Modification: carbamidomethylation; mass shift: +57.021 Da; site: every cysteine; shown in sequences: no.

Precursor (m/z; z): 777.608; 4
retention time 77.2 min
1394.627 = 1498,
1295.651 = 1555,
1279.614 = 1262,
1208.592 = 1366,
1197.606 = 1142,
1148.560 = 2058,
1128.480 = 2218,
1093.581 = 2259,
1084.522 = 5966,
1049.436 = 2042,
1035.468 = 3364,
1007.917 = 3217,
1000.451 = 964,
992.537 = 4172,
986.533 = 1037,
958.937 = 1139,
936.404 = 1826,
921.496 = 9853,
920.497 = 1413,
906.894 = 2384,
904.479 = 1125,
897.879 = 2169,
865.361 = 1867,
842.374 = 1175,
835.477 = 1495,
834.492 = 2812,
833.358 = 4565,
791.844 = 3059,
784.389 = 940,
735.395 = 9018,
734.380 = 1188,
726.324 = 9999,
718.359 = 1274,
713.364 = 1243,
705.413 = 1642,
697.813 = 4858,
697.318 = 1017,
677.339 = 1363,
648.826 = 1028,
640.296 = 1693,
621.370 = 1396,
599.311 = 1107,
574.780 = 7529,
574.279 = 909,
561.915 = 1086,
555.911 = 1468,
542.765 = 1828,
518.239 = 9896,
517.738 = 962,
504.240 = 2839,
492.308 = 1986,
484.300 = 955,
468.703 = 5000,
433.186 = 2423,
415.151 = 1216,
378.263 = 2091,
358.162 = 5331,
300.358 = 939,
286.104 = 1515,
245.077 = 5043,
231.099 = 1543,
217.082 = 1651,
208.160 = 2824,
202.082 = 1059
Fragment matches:
| m/z | ion |
|---|---|
| 208.160 | y_2 |
| 217.082 | int. ES |
| 231.099 | int. TE |
| 245.077 | int. DE |
| 378.263 | y_4 |
| 433.186 | b_6++ |
| 468.703 | b_7++ |
| 492.308 | y_5 |
| 518.239 | b_8++ |
| 561.915 | b_14+++ |
| 574.780 | b_9++ |
| 640.296 | b_10++ |
| 648.826 | b_11-H3PO4++ |
| 677.339 | b_12-H3PO4++ |
| 697.813 | b_11++ |
| 718.359 | y_7-NH3 |
| 726.324 | b_12++ |
| 735.395 | y_7 |
| 791.844 | b_13++ |
| 833.358 | b_14-H2O++ |
| 842.374 | b_14++ |
| 865.361 | b_6 |
| 897.879 | b_15-H2O++ |
| 904.479 | y_9-NH3 |
| 906.894 | b_15++ |
| 921.496 | y_9 |
| 936.404 | b_7 |
| 958.937 | b_17-H3PO4++ |
| 992.537 | y_10 |
| 1007.917 | b_17++ |
| 1035.468 | b_8 |
| 1049.436 | b_18-H2O++ |
| 1093.581 | y_11 |
| 1128.480 | b_20-H2O++ |
| 1148.560 | b_9 |
| 1295.651 | y_13 |
| 1394.627 | b_11 |
Match: R(+6)R(+6)T(ph)DEDAVLMDGMTESDTASVNENGLGK(+4), almost certain, 99%
Modified residues: a heavy SILAC label on R1, a heavy SILAC label on R2, phosphorylation on T3 and a SILAC label on K28
Calculated mass: 3106.3925 Da
Intensity explained: 73%
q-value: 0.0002
Species: Homo sapiens
Residues the ladder does not order: R1-D6, S16-D17, S20-V21, N22-E23, G25-L26, G27-K28

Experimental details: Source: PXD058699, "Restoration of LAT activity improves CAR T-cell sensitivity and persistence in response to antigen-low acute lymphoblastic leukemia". Biological source: Homo sapiens. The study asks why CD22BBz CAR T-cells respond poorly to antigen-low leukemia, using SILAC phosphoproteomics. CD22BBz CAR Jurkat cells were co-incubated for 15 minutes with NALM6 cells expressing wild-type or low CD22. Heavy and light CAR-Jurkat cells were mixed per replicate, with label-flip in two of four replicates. Peptides were produced with trypsin as the protease. For these measurements the instrument was Q Exactive HF-X and fragmentation was done by HCD.